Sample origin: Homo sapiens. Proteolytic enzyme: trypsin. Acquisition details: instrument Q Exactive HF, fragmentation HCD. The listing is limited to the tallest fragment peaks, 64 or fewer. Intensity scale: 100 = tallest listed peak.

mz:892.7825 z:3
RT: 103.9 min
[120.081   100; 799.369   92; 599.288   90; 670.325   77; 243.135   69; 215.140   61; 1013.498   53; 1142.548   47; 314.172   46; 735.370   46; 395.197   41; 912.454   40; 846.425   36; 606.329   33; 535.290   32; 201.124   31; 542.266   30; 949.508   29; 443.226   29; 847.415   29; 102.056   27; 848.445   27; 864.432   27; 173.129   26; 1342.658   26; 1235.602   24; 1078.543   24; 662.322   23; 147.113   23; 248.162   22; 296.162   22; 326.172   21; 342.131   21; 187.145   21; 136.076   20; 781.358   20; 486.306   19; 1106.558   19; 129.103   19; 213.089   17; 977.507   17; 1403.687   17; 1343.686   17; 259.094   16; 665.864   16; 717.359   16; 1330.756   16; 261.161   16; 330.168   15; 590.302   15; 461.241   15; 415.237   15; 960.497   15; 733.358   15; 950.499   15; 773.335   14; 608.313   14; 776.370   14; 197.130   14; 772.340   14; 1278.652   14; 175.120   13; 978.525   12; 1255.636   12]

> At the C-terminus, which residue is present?
That is lysine (K).

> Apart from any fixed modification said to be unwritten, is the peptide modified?
Yes, report oxidation on M22.

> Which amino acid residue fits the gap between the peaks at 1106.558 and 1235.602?
The observed gap, 129.044, agrees with the residue mass of glutamate (E), 129.043.

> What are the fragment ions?
147.113  y1 +K
248.162  y2 +T
395.197  y3 +M[Oxidation]
542.266  y4 +F
599.288  y5 +G
670.325  y6 +A
799.369  y7 +E
912.454  y8 +I
1013.498  y9 +T
1142.548  y10 +E
1255.636  y11 +I
1342.658  y12 +S
243.135  b2 +EL
314.172  b3 +A
461.241  b4 +F
608.313  b5 +F
864.432  b8 +ANA
977.507  b9 +L
1106.558  b10 +E
1235.602  b11 +E
129.103  y1-H2O
535.290  y5-CH4SO
606.329  y6-CH4SO
735.370  y7-CH4SO
781.358  y7-H2O
949.508  y9-CH4SO
1078.543  y10-CH4SO
296.162  b3-H2O
443.226  b4-H2O
590.302  b5-H2O
776.370  b7-NH3
846.425  b8-H2O
1403.687  b13-H2O
102.056  a1
215.140  a2
173.129  SI-CO internal
201.124  SI internal
259.094  EE internal
330.168  SIE internal
120.081  Imm-F

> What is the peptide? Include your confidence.
1) ELAFFANALEEVSIETIEAGFM[Oxidation]TK, probability 99%

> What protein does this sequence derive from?
Isocitrate dehydrogenase [NADP] cytoplasmic (IDH1, O75874), residues 351 to 374.

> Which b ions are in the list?
b2, b3, b4, b5, b8, b9, b10 and b11.

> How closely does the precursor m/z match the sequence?
Taking 892.7753 as the calculated m/z, the error equals +8.1 ppm.